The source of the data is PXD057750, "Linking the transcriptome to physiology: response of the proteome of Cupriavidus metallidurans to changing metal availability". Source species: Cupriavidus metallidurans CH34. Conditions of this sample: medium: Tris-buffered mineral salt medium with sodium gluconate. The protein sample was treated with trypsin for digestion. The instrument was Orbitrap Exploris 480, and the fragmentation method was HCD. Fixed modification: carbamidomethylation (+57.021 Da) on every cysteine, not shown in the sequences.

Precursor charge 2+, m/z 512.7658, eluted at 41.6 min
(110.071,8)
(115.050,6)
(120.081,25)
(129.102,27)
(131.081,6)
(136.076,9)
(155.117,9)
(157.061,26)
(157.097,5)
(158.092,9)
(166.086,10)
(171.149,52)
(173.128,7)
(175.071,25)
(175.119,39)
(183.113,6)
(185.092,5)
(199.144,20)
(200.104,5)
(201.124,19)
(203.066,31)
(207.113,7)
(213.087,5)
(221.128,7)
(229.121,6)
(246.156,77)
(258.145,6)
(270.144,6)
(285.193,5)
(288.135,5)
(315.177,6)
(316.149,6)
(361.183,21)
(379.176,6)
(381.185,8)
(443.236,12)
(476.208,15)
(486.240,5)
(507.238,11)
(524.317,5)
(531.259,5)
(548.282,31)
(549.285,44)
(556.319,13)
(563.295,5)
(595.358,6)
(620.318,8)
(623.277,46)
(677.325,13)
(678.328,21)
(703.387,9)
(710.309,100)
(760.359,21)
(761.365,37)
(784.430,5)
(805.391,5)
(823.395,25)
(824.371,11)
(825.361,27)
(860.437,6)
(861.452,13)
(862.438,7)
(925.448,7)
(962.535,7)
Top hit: VGTFIQGM(+15.99)R
Probability: 90%
Other contenders: none close
Mods: oxidation on M8; Matched intensity: 18%; Bonds covered: 7 of 8; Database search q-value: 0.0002; Organism: Cupriavidus metallidurans; Neutral mass: 1023.517 Da; Order not shown by the fragments: G7-M8
Annotated peaks: 120.08 imm. F, 129.10 a2, 157.10 b2, 158.09 y1-NH3, 175.12 y1, 258.15 b3, 315.18 y3-CH4SO, 379.18 y3, 443.24 y4-CH4SO, 507.24 y4, 556.32 y5-CH4SO, 620.32 y5, 703.39 y6-CH4SO, 925.45 y8
Apparently also in the isolation window: SDLSFDDAR (2+), giving 203.07 b2, 246.16 y2, 316.15 b3, 361.18 y3, 476.21 y4, 623.28 y5, 710.31 y6, 823.40 y7